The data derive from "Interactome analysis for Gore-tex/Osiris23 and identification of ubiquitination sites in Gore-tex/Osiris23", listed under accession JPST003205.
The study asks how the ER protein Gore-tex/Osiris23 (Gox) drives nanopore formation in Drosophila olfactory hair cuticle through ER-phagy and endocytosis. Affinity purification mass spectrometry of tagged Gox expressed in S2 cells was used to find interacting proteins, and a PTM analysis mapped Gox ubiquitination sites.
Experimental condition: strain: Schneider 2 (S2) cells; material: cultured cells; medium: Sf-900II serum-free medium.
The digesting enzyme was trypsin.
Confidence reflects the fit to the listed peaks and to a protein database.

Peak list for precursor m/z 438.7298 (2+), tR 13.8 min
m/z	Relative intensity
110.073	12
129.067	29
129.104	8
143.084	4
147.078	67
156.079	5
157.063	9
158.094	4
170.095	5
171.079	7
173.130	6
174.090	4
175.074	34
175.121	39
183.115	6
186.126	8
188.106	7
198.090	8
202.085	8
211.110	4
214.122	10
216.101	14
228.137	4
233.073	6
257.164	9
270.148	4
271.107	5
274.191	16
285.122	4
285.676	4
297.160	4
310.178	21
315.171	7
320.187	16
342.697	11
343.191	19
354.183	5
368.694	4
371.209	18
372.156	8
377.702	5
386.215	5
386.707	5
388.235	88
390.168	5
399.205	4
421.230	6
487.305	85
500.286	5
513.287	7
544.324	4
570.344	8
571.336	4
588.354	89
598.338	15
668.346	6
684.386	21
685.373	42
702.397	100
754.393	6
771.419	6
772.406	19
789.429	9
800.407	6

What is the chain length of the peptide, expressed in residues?
Residue count: 8.

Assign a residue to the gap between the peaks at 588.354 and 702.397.
It works out to 114.043, which fits asparagine (N) (residue mass 114.043).

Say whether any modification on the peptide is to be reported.
None.

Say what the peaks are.
147.08 a_2 | 157.06 b_2-H2O | 158.09 y_1-NH3 | 174.09 int(SN-CO) | 175.07 b_2 | 175.12 y_1 | 186.13 int(VN-CO) | 188.11 int(NT-CO) | 198.09 int(NT-H2O) | 202.09 int(SN) | 214.12 int(VN) | 216.10 int(NT) | 257.16 y_2-NH3 | 271.11 b_3-H2O | 274.19 y_2 | 285.68 y_5-H2O(2+) | 297.16 int(NTV-H2O) | 315.17 int(NTV) | 342.70 y_6-H2O(2+) | 343.19 y_6-NH3(2+) | 371.21 y_3-NH3 | 372.16 b_4-H2O | 386.22 y_7-H2O(2+) | 386.71 y_7-NH3(2+) | 388.24 y_3 | 390.17 b_4 | 487.31 y_4 | 570.34 y_5-H2O | 588.35 y_5 | 684.39 y_6-H2O | 685.37 y_6-NH3 | 702.40 y_6 | 771.42 y_7-H2O | 772.41 y_7-NH3 | 789.43 y_7

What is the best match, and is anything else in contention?
- SSNTVNVR - almost certain

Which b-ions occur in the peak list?
b2 and b4.

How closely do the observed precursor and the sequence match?
The theoretical m/z is 438.7303, which gives an error of -1.2 ppm.

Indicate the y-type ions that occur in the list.
y1, y2, y3, y4, y5, y6 and y7.